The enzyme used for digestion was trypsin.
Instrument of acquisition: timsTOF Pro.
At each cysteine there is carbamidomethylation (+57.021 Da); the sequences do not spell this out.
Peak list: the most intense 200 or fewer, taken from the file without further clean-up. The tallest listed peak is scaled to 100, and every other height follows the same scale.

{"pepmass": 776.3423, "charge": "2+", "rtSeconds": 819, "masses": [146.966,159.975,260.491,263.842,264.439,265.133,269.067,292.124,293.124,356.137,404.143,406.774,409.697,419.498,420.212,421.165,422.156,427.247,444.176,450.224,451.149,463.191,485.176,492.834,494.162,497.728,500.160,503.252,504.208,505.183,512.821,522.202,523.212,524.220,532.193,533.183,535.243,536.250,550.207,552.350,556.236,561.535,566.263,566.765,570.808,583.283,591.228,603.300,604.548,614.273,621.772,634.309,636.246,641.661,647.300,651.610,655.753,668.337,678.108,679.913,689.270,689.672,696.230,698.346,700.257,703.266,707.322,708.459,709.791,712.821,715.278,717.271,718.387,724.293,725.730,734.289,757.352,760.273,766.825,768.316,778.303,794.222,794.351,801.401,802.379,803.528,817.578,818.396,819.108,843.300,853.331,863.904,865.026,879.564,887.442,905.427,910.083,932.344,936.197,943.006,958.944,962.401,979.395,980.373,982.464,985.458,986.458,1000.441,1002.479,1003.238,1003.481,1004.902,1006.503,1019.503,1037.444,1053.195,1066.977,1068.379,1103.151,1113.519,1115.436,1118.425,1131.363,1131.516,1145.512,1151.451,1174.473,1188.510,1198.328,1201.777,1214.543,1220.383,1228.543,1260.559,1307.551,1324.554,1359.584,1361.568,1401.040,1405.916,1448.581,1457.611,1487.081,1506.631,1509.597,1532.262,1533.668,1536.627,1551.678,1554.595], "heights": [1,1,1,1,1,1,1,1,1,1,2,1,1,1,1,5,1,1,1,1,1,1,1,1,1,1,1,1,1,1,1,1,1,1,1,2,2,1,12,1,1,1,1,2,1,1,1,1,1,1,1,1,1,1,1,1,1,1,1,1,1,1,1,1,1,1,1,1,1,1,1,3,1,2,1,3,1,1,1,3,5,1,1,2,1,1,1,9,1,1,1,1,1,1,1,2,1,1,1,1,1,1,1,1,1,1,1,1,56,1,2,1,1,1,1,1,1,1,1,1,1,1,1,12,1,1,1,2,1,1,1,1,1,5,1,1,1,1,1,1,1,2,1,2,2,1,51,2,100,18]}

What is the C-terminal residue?
Arginine (R).

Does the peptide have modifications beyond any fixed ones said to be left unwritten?
None.

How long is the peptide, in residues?
14 amino acid residues.

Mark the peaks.
292.124: b2, 404.143: b3-NH3, 409.697: y8(2+), 420.212: y4, 421.165: b3, 532.193: b4-H2O, 533.183: b4-NH3, 535.243: y5, 536.250: y5 iso1, 550.207: b4, 566.263: y11(2+), 621.772: y12-H2O(2+), 634.309: y6, 717.271: b6-NH3, 734.289: b6, 818.396: y8, 905.427: y9, 985.458: y10-NH3, 986.458: y10-NH3 iso1, 1002.479: y10, 1003.481: y10 iso1, 1113.519: y11-H2O, 1115.436: b10-NH3, 1131.516: y11, 1260.559: y12, 1551.678: precursor

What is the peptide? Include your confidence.
QYEEPSPSVDSSAR (99%)

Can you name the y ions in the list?
y4, y5, y6, y8, y9, y10, y11 and y12.

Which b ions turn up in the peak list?
b2, b3, b4 and b6.

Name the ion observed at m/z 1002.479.
The peak at m/z 1002.479 is y10: the last 10 residues (PSPSVDSSAR), charge 1+.

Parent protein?
GTP cyclohydrolase II (PDIGIT_LOCUS6365, A0A9W4UE33), residues 82 to 95.